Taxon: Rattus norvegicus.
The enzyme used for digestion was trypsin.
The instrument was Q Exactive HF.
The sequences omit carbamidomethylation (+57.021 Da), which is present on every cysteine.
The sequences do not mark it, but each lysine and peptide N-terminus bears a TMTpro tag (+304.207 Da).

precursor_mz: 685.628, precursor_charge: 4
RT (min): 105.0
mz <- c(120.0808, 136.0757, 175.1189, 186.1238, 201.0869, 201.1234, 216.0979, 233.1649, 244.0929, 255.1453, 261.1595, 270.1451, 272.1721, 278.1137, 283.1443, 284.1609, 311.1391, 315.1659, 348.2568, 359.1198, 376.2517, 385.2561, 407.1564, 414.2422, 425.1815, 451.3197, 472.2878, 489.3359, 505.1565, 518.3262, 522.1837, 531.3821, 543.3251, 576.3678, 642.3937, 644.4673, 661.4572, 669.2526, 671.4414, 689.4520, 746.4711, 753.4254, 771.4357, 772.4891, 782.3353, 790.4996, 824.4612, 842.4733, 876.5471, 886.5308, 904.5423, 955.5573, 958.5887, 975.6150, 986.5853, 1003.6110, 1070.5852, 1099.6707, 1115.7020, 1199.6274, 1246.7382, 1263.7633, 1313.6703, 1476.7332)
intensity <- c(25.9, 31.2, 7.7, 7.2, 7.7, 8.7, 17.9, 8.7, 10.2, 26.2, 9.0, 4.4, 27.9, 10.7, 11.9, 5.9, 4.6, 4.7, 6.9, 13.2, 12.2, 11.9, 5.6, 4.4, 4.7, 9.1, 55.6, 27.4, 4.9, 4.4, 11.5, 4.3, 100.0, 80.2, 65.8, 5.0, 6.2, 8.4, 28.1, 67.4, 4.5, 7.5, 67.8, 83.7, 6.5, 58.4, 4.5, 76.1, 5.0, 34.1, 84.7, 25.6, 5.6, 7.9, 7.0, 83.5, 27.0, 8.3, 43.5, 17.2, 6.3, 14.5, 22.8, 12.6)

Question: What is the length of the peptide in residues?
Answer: It has 22 residues.

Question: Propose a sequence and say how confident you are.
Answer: ALSITNVLFYNEDLAEVASLPR (prob. 99%)

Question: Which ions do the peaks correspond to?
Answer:
120.08,immonium F
136.08,immonium Y
175.12,y1
201.09,internal AE
201.12,internal LS
216.10,internal TN
233.16,internal LF-CO
244.09,internal NE
255.15,y2-NH3
261.16,internal LF
272.17,y2
278.11,internal YN
283.14,internal FY-CO
311.14,internal FY
315.17,internal TNV
348.26,a1
359.12,internal NED
376.25,b1
385.26,y3
407.16,internal YNE
425.18,internal FYN
472.29,y4
489.34,b2
522.18,internal YNED
543.33,y5
576.37,b3
642.39,y6
661.46,a4
671.44,b4-H2O
689.45,b4
753.43,y7-H2O
771.44,y7
772.49,b5-H2O
790.50,b5
824.46,y8-H2O
842.47,y8
876.55,a6
886.53,b6-H2O
904.54,b6
955.56,y9
975.62,a7
986.59,b7-NH3
1003.61,b7
1070.59,y10
1099.67,b8-NH3
1199.63,y11
1246.74,b9-NH3
1263.76,b9
1313.67,y12
1476.73,y13